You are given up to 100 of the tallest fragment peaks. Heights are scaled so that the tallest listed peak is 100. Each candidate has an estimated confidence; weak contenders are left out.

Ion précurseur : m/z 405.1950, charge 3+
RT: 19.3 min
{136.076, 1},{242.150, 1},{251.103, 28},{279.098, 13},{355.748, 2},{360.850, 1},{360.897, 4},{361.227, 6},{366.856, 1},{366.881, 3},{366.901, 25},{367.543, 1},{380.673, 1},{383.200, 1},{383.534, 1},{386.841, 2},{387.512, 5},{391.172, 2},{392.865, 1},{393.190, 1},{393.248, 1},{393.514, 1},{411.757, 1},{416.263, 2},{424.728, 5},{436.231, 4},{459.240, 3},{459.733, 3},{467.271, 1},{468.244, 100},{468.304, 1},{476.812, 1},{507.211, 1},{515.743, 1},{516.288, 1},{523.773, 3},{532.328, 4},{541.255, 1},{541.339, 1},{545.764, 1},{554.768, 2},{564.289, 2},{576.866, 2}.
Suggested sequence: DYSRQQNRF
Posterior probability: 99%
Alternative assignments: none close
PTMs: none
Calculated mass: 1212.5636 Da
Matched intensity: 66%
From protein: SAFB-like transcription modulator (SLTM, Q9NWH9)
Location: 760-768
Protein's organism: Homo sapiens
Explained peaks:
mz,ion
468.244,y7++
251.103,a2
279.098,b2
424.728,y6++
436.231,y3
459.733,y7-NH3++
459.240,y7-H2O++
564.289,y4
380.673,b6-H2O++
136.076,Imm-Y
515.743,b8-H2O++

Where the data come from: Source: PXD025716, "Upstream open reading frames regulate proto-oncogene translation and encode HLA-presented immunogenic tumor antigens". This sample is of Homo sapiens origin. Sample details: material: CD34-enriched hematopoietic progenitor cells from mobilized blood; clinical group: benign (no hematological malignancy); extract: HLA class I peptides (W6/32 immunoaffinity); method: nano-LC-MS/MS, Orbitrap Fusion Lumos, CID, positive. Keep in mind that nobody digested this sample with a protease before measuring it. How were the ions fragmented? By CID.